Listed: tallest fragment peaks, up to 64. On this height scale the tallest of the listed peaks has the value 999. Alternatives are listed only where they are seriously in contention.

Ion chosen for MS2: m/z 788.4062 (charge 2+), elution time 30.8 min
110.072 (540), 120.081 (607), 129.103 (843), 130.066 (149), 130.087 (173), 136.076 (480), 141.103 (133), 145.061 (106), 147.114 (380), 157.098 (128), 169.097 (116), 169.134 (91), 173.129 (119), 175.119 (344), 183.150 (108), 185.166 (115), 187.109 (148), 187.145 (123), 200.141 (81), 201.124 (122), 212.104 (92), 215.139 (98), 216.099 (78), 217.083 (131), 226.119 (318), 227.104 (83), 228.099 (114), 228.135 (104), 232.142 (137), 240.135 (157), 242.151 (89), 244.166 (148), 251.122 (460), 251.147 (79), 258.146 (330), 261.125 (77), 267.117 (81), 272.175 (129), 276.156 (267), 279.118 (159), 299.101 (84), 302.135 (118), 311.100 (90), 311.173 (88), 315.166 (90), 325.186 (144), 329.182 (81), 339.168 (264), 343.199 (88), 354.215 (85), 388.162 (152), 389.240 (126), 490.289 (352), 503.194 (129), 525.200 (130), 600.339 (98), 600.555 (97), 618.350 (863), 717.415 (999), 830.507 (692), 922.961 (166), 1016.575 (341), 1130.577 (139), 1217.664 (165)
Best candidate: GSVDSNWIVGATLEK
ID confidence: 0.99
Formula: C69H110N18O24; Precursor error: +2.4 ppm; Explained intensity: 49%; Backbone bonds with an ion: 10 of 14; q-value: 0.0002; Protein's organism: Homo sapiens; Observed mass: 1574.798 Da; Residues whose order the peaks leave open: G1-S2, V3-D4, S5-N6, G10-A11
Interpreted peaks: y1 147.114 | y2 276.156 | y3 389.240 | y4 490.289 | y6 618.350 | y7 717.415 | y8 830.507 | y9 1016.575 | y11 1217.664 | b2 145.061 | y1-H2O 129.103 | y1-NH3 130.087 | y2-H2O 258.146 | y6-H2O 600.339 | b3-H2O 226.119 | internal-VGA 228.135 | internal-SVD 302.135 | internal-VGAT 329.182 | internal-GATL 343.199 | internal-SNW 388.162 | internal-DSNW 503.194

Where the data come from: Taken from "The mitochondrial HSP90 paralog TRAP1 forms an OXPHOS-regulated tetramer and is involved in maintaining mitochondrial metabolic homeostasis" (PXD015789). Species: Homo sapiens. Sample details: strain: HEK293T; material: mitochondrial lysate pull-down; treatment: bait: TRAP1 E115A/R402A (low ATPase). Enzyme: trypsin. Fragmentation was carried out by HCD, with Q Exactive as the instrument.